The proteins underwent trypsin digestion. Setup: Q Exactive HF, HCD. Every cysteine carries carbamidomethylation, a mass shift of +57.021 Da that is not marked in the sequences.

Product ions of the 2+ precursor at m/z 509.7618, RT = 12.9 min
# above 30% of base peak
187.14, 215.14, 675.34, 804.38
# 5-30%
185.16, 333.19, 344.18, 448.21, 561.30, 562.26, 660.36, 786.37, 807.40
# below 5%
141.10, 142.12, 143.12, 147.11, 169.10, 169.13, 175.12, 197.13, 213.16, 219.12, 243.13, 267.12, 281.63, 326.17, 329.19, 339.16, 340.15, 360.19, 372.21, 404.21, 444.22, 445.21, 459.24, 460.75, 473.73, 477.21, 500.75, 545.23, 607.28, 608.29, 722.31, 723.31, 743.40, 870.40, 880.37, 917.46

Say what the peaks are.
175.12 → y1
333.19 → y3
448.21 → y4
562.26 → y5
281.63 → y5^2
675.34 → y6
804.38 → y7
917.46 → y8
459.24 → y8^2
215.14 → b2
344.18 → b3
545.23 → y5-NH3
786.37 → y7-H2O
197.13 → b2-H2O
326.17 → b3-H2O
187.14 → a2
500.75 → prec-H2O^2
243.13 → int(LE)

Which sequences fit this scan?
TLELNDGTR
Certainty: 99%
Likely co-fragmented peptide: VIM[+15.9949]VGSGGVGK [z=2] - y1 147.11, b2 213.16, b3 360.19, y7 561.30, y8 660.36, y9 807.40